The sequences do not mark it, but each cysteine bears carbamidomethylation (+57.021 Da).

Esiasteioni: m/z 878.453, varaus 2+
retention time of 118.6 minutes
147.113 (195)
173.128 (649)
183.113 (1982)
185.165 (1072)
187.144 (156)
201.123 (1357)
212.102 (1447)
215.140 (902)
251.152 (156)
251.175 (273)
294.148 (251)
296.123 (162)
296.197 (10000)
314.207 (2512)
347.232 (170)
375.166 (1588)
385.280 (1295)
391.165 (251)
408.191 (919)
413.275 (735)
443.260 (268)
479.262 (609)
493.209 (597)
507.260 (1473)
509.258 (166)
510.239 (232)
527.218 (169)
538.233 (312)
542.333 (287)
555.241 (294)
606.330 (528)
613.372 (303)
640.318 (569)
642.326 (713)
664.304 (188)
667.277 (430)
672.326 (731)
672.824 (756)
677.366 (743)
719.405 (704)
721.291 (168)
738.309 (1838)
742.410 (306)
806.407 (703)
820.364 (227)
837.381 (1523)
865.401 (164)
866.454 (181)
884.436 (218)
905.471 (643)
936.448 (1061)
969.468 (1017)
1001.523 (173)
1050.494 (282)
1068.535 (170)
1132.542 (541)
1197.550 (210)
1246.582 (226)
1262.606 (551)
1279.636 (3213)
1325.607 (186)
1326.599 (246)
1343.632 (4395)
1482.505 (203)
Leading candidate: VTLVPNYYEAVVNM(ox)K 99%
Molecular formula: C80H126N18O24S | Matched intensity: 80% | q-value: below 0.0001 | Protein's organism: Bdellovibrio bacteriovorus | Observed mass: 1754.891 Da | Order not shown by the fragments: V1-T2
Annotated peaks: 147.113 y1; 294.148 y2; 408.191 y3; 507.260 y4; 606.330 y5; 677.366 y6; 806.407 y7; 969.468 y8; 1132.542 y9; 1246.582 y10; 1343.632 y11; 672.326 y11^2; 201.123 b2; 314.207 b3; 413.275 b4; 391.165 y3-NH3; 443.260 y4-CH4SO; 542.333 y5-CH4SO; 742.410 y7-CH4SO; 905.471 y8-CH4SO; 1068.535 y9-CH4SO; 1279.636 y11-CH4SO; 1326.599 y11-NH3; 640.318 y11-CH4SO^2; 183.113 b2-H2O; 296.197 b3-H2O; 173.128 a2; 385.280 a4; 187.144 internal TL-CO; 212.102 internal PN; 215.140 internal TL; 375.166 internal PNY; 527.218 internal YYEA; 538.233 internal PNYY; 667.277 internal PNYYE; 738.309 internal PNYYEA; 672.824 y11^2 isotope

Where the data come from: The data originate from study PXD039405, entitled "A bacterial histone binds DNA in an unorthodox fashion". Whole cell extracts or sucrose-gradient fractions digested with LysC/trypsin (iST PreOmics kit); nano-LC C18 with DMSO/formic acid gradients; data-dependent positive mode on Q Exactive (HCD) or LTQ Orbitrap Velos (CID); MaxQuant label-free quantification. Proteins were cut into peptides with trypsin. Fragmentation method: HCD.